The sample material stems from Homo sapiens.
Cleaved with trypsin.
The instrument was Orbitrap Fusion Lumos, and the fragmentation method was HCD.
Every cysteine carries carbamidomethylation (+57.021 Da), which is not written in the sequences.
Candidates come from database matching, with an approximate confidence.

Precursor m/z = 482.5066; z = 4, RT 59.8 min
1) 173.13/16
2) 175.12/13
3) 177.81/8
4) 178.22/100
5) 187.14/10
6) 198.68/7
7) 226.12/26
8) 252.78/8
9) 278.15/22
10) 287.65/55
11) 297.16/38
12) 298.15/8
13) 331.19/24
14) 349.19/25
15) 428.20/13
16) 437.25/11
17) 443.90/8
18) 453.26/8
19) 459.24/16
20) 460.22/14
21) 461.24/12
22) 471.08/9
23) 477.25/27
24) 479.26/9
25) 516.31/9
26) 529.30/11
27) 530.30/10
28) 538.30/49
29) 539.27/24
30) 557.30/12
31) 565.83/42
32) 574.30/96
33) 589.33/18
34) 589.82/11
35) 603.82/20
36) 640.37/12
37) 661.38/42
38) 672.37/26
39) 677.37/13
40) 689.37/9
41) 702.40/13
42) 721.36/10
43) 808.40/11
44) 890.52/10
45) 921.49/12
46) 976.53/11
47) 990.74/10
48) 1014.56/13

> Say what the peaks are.
574.30 y5 | 287.65 y5 2+ | 538.30 b9 2+ | 297.16 PQA internal | 477.25 y4 | 349.19 y3 | 278.15 y2 | 603.82 b10 2+ | 459.24 y4-H2O | 460.22 y4-NH3 | 428.20 PQAM internal | 677.37 b11 2+ | 640.37 b5 | 529.30 b9-H2O 2+ | 437.25 b7-NH3 2+ | 721.36 y6 | 890.52 b7

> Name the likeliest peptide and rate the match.
1) VGK[+114.0429]LQLHQGMFPQAMK - 0.99

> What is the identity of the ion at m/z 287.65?
You are looking at y5 2+ at m/z 287.65, which corresponds to the last 5 residues (PQAMK), charge 2+.